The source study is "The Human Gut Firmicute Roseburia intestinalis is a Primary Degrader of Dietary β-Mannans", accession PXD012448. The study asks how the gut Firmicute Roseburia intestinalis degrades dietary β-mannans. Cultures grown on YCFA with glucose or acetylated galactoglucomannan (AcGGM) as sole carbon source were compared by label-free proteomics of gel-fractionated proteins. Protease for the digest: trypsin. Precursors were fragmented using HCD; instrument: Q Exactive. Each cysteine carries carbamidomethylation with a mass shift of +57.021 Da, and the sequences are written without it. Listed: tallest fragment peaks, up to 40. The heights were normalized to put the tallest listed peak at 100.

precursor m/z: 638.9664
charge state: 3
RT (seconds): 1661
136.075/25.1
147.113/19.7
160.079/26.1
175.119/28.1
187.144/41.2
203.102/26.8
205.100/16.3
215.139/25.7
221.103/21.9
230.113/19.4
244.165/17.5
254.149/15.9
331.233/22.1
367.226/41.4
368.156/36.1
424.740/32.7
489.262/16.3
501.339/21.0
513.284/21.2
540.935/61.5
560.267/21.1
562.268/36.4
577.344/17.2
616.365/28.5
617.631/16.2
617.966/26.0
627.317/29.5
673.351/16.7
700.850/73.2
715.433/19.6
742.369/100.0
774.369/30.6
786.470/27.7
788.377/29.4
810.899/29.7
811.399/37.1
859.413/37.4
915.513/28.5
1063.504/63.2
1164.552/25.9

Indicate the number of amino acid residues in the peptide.
The peptide has 15 residues.

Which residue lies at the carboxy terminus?
Arginine, R.

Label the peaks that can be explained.
175.119	y1 +R
577.344	y5
367.226	y6++ +R
424.740	y7++ +D
489.262	y8++ +E
627.317	y10++ +FE
700.850	y11++ +F
774.369	y12++ +M(ox)
562.268	y13+++ +H
368.156	b3 +TEH
742.369	y12-CH4SO++
203.102	a2
617.631	p-CH4SO+++
617.966	p-CH4SO+++ M+1

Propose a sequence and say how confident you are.
TEHM(ox)FFEEDRIAAFR, confident, 99%
Probable second peptide in the scan: ITGFADLSDNPK/2 at m/z 639.32, with y1 147.113, b2 215.139, y2 244.165, y5 560.267, y6 673.351, y7 788.377, y8 859.413, y10 1063.504, y11 1164.552